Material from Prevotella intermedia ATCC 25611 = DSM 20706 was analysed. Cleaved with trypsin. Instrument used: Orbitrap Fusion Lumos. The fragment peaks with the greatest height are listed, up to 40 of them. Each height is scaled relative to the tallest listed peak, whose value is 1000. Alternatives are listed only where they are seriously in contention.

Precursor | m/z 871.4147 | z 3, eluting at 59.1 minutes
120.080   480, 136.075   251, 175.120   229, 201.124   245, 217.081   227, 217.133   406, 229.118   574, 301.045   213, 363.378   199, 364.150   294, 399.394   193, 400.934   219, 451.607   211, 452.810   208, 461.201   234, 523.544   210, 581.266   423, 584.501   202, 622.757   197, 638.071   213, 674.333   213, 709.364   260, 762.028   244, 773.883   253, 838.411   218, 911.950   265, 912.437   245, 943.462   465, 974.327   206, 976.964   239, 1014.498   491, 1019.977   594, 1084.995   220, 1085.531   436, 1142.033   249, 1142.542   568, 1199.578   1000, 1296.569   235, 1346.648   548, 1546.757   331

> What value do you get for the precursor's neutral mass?
The calculation (m/z − 1.00728) × 3 returns 2611.222 Da.

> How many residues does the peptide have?
The peptide has 22 residues.

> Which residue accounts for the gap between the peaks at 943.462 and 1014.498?
The gap amounts to 71.036; the matching residue is alanine (A) at residue mass 71.037.

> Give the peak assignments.
1199.578,y10
1019.977,y17²⁺
229.118,b2
1142.542,y19²⁺ isotope
1346.648,y11
1014.498,y8
120.080,F immonium
943.462,y7
1085.531,y9
581.266,y4
1546.757,y13
364.150,internal FSE
911.950,y15²⁺
709.364,y5
773.883,y13²⁺
136.075,Y immonium
1142.033,y19²⁺
201.124,a2
461.201,internal DTPF
175.120,y1
217.081,internal DT
1084.995,y18-NH3²⁺
838.411,y14²⁺

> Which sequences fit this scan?
* IDTPFSEFESLFNAASFKENYR - near certain

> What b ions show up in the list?
b2.

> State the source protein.
Hemolysin (CTM46_03095, A0A2D3LIZ3), residues 222 to 243; it is shared, with other genes numbering 9.

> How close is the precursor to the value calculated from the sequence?
The error is -0.3 ppm, given a calculated m/z of 871.4150.

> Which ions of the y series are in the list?
y1, y4, y5, y7, y8, y9, y10, y11, y13, y14, y15, y17 and y19.